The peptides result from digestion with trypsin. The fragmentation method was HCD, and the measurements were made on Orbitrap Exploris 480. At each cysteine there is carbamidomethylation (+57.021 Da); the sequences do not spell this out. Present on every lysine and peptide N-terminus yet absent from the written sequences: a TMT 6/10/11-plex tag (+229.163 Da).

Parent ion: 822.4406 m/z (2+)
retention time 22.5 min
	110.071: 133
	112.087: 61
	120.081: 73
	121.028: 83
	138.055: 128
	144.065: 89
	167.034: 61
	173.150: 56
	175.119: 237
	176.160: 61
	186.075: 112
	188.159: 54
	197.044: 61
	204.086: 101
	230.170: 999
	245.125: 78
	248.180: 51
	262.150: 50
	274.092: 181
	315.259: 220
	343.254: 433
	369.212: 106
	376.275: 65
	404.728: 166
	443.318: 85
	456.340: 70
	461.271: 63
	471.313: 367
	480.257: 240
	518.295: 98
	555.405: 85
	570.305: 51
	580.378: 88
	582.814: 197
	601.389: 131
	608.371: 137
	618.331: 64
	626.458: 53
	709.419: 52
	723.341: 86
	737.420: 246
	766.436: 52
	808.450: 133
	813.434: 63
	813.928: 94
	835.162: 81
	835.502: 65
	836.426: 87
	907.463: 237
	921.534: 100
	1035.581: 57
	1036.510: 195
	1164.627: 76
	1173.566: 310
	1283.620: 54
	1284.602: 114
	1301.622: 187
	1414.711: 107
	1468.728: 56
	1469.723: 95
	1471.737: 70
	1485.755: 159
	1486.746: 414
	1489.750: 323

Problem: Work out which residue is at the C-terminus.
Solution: Arginine (R)

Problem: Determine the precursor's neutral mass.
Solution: 1642.867 Da, the result of (m/z minus 1.00728) times 2.

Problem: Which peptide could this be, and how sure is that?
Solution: LQHEALNEAFSR (0.99)

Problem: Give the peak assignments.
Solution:
tag ion	230.170
b1	343.254
b2	471.313
y10	1173.566
b4	737.420
y4	480.257
y1	175.119
y8	907.463
a1	315.259
b8++	582.814
y9	1036.510
y11	1301.622
b3	608.371
b5	808.450
H immonium	110.071
y11-NH3	1284.602
b6	921.534
b7++	518.295
precursor-NH3++	813.928
a3	580.378
y7	836.426
y6	723.341
a2	443.318
y2-NH3	245.125
b8	1164.627
F immonium	120.081
b9++	618.331
precursor-H2O++	813.434
b6++	461.271
R-NH3 immonium	112.087
b7	1035.581
y11-H2O	1283.620
a4	709.419
y2	262.150